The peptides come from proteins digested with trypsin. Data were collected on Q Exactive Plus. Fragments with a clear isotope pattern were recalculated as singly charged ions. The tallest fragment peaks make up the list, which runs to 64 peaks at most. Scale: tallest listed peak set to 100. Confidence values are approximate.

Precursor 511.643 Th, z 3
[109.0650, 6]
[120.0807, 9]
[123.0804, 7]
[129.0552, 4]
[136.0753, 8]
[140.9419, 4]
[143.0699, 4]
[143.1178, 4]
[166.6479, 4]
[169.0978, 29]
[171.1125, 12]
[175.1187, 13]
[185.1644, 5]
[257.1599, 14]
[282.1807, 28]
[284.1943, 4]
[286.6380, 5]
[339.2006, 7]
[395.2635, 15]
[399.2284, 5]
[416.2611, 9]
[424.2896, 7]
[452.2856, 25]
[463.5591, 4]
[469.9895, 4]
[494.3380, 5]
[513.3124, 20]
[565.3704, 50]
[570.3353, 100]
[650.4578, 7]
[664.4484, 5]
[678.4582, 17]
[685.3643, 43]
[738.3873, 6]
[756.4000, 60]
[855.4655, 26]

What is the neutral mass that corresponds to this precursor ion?
M = (m/z − 1.00728) × 3 = 1531.907 Da.

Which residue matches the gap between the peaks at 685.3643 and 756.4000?
The distance between the peaks is 71.0357, which fits the residue mass of alanine (A), 71.0371.

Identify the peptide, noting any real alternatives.
LGIPAIIVADGPAGLR
Reliability: very strong

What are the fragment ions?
{"143.1178": "a2", "169.0978": "int. PA", "171.1125": "b2", "175.1187": "y1", "257.1599": "y5 2+", "282.1807": "int. IPA", "284.1943": "b3", "339.2006": "int. GIPA", "395.2635": "int. IPAI", "416.2611": "y4", "424.2896": "a5", "452.2856": "b5", "513.3124": "y5", "565.3704": "b6", "570.3353": "y6", "650.4578": "a7", "678.4582": "b7", "685.3643": "y7", "738.3873": "y8-H2O", "756.4000": "y8", "855.4655": "y9"}

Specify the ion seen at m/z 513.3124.
The signal at m/z 513.3124 corresponds to y5, namely the last 5 residues (PAGLR), charge 1+.

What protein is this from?
Beta-glucosidase (SAMN05444388_104193, A0A1M5MJ24), residues 118 to 133.

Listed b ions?
b2, b3, b5, b6 and b7.